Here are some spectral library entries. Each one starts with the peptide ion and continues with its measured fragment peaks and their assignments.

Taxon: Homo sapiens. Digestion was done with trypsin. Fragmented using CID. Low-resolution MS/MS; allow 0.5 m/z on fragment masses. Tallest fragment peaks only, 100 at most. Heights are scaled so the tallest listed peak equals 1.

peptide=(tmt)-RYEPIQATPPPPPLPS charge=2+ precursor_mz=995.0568
376.2,0.038
377.3,0.049
386.2,0.043 (b1)
404.2,0.039
405.3,0.083
510.2,0.164 (y5)
511.2,0.054 (y5 isotope)
539.2,0.036
558.3,0.089
567.3,0.094
571.2,0.038
576.2,0.036
599.3,0.117
600.3,0.056
607.3,0.349 (y6)
608.2,0.168 (y6 isotope)
620.2,0.037
632.3,0.062
644.6,0.049
647.3,0.062
678.3,0.246 (b3)
692.3,0.099 (b10 2+)
704.3,0.175 (y7)
705.3,0.134
733.4,0.049
740.6,0.062
750.4,0.047
751.4,0.048
763.5,0.059
789.3,0.123
791.3,0.201
801.3,0.500 (y8)
802.3,0.520
803.3,0.051
836.3,0.077
837.5,0.045
846.1,0.043
847.2,0.036
850.0,0.041
862.3,0.047
864.4,0.085
869.2,0.076
880.4,0.084
888.4,0.058 (b5)
889.4,0.042 (b5 isotope)
890.4,0.328
894.4,0.449 (b14 2+)
896.3,0.188
903.3,0.075
907.5,0.037
912.7,0.036
917.4,0.257
921.1,0.042
943.3,0.036
948.0,0.044
950.8,0.072
953.2,0.058
956.0,0.063
959.4,0.082
960.3,0.043
962.2,0.044
964.1,0.038
965.8,0.036
967.3,0.161
968.7,0.196
973.5,0.187 (y10)
975.1,0.051
977.7,0.492
981.2,0.045
982.1,0.036
983.7,0.038
986.5,0.152
1004.3,0.069
1016.4,0.070 (b6)
1017.4,0.038 (b6 isotope)
1082.3,0.036
1087.4,0.074 (b7)
1088.6,0.078
1091.5,0.095
1126.5,0.054
1144.5,0.077
1145.4,0.064
1160.3,0.052
1161.4,0.040
1170.4,0.074
1171.5,0.221 (b8-NH3)
1188.6,0.460 (b8)
1189.8,1.000
1242.5,0.045
1268.9,0.037
1287.6,0.076
1312.9,0.043
1383.7,0.065
1401.8,0.043
1479.9,0.047 (b11)
1480.9,0.057
1584.8,0.039
1699.0,0.063
1702.1,0.062
1788.1,0.106
Confidence: 0.99

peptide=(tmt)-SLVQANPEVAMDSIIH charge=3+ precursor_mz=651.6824
227.0,0.096
230.2,0.048
248.0,0.029
301.2,0.047
314.1,0.035
315.1,0.027
326.1,0.093
327.1,0.040
329.3,0.198 (b4 2+)
341.0,0.031
364.9,0.169
376.2,0.132
377.2,0.028
382.2,0.060 (y3)
397.1,0.046
399.3,0.061
413.2,0.036
422.1,0.195
429.0,0.030
430.2,0.158 (b2)
443.5,0.033
447.2,0.031
469.1,0.095 (y4)
470.2,0.094
471.2,0.029
477.6,0.057
501.9,0.035
505.2,0.066
506.2,0.027
526.6,0.242
529.3,0.240 (b3)
530.3,0.097 (b3 isotope)
535.0,0.206 (b8 2+)
546.3,0.032
547.5,0.349
556.6,1.000 (y10 2+)
568.3,0.038
569.3,0.031
570.8,0.055
574.4,0.030
575.4,0.045
576.3,0.076
583.8,0.029
584.7,0.769 (b9 2+)
587.2,0.033
591.2,0.028
596.0,0.029
597.9,0.027
605.3,0.076
611.2,0.034
611.8,0.052
613.4,0.089 (y11 2+)
614.3,0.044
617.2,0.033
620.2,0.574 (b10 2+)
622.0,0.039
633.2,0.045
634.1,0.072
635.0,0.151
637.1,0.044
640.5,0.293
643.1,0.123
644.1,0.028
657.3,0.156 (b4)
658.3,0.124
668.5,0.032
685.4,0.042
686.0,0.035
697.1,0.035
711.4,0.027
715.2,0.288 (y6)
716.2,0.147 (y6 isotope)
717.2,0.070
725.3,0.063
728.3,0.175 (b5)
729.3,0.125
735.2,0.036
743.8,0.038
769.1,0.036
786.3,0.386 (y7)
787.4,0.394
789.5,0.032
790.3,0.030
798.3,0.028
834.6,0.033
842.3,0.531 (b6)
843.4,0.577 (b14 2+)
844.5,0.130
885.2,0.163 (y8)
886.5,0.188
900.3,0.036
975.5,0.214
1014.5,0.036
1069.5,0.028
1093.5,0.030
1094.3,0.034
1095.1,0.034
1111.5,0.140 (y10)
1112.5,0.261
1113.6,0.071
Confidence: 0.99

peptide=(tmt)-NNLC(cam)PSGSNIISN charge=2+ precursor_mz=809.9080
230.2,0.013
315.2,0.017
333.2,0.089 (y3)
341.2,0.013
343.2,0.090
344.2,0.021
376.2,0.026
446.2,0.017
458.2,0.027 (b2)
509.2,0.021
540.4,0.015
543.3,0.051
547.2,0.024
548.3,0.018
555.8,0.020
560.3,0.037 (y5)
561.5,0.018
567.7,0.039
568.4,0.632
569.4,0.083
571.3,0.308 (b3)
572.1,0.042 (b3 isotope)
578.3,0.015
586.3,0.022
587.4,0.021
591.2,0.033
598.3,0.017
599.3,0.015
618.5,0.013
629.8,0.015
635.1,0.034
643.8,0.647
647.2,0.021
650.0,0.022
651.0,0.017
652.3,0.016
654.8,0.021
669.3,0.118
686.2,0.018
691.6,0.072
700.4,0.488
704.2,0.058
712.2,0.015
714.1,0.027
726.0,0.027
728.2,0.023
730.7,0.047
731.4,1.000 (b4)
734.9,0.085
738.3,0.013
743.9,0.216
756.5,0.110
761.2,0.019
765.2,0.014
766.1,0.017
774.4,0.019
777.1,0.024
777.9,0.049
779.1,0.029
782.2,0.020
783.1,0.028
783.9,0.015
787.3,0.015
788.2,0.038
792.2,0.190
794.0,0.023
795.8,0.017
796.6,0.018
797.8,0.018
800.9,0.155 (prec-H2O 2+)
828.2,0.013
829.2,0.021
870.3,0.033 (y9-H2O)
871.4,0.066 (y9-NH3)
888.5,0.647 (y9)
891.4,0.028
915.5,0.103 (b6)
972.3,0.024
1020.3,0.014
1021.3,0.015
1028.5,0.037
1033.0,0.022
1034.3,0.018
1048.6,0.267 (y10)
1050.6,0.020
1051.3,0.467
1052.5,0.099
1059.4,0.068 (b8)
1072.1,0.019
1076.6,0.029
1110.5,0.030
1173.5,0.046 (b9)
1236.5,0.014
1243.8,0.017
1276.5,0.105
1277.5,0.023
1286.6,0.231 (b10)
1287.7,0.071 (b10 isotope)
1399.8,0.143 (b11)
1400.7,0.042 (b11 isotope)
Confidence: 0.99

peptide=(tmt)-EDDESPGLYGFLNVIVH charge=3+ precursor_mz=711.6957
331.4,0.062
338.0,0.062
355.2,0.065
368.0,0.176 (y3)
369.2,0.081
376.2,0.402
377.2,0.122
401.1,0.081
402.1,0.091
430.9,0.083
433.2,0.097
447.2,0.068
449.2,0.102
473.2,0.146
489.2,0.096
505.2,0.102
506.2,0.106
523.2,0.115
531.3,0.079 (y9 2+)
531.9,0.102
537.0,0.164
558.0,0.092
563.1,0.077
575.0,0.080
576.1,0.074
581.2,0.298 (y5)
582.3,0.244
584.4,0.064
586.2,0.069
587.9,0.139 (y10 2+)
593.2,0.158
613.2,0.064
618.7,0.311 (b9 2+)
630.1,0.073
632.2,0.084
633.6,0.070
634.5,0.092
637.3,0.070
638.0,0.078
640.2,0.075
641.3,0.136
643.7,0.063
646.8,0.160 (b10 2+)
648.0,0.072
653.2,0.072
654.5,0.108
657.6,0.067
659.6,0.075
662.4,0.125
665.0,0.276
665.9,0.111
674.0,0.074
676.1,0.205
677.3,0.107
679.5,0.144
682.6,0.079
683.8,0.065
684.9,0.078
685.5,0.086
686.5,0.113
690.3,0.089
692.0,0.122
694.2,1.000 (y6)
695.4,0.193 (y6 isotope)
697.3,0.160
698.5,0.122
699.8,0.078
700.7,0.122
703.1,0.385
718.2,0.094 (b4)
719.1,0.074
720.1,0.100
722.1,0.062
740.2,0.064
768.5,0.071
776.6,0.063
777.3,0.081
787.4,0.181
796.5,0.074
799.6,0.078
805.2,0.283 (b5)
806.2,0.188 (b5 isotope)
836.4,0.093
841.4,0.115 (y7)
842.4,0.078 (y7 isotope)
844.9,0.062
852.3,0.066
883.9,0.653 (b14 2+)
898.3,0.214 (y8)
899.3,0.375
900.4,0.070
940.3,0.108
959.1,0.098
960.1,0.154
989.7,0.093
1047.3,0.076
1061.3,0.113
1062.4,0.160
1072.3,0.095 (b8)
1073.2,0.248
Confidence: 0.99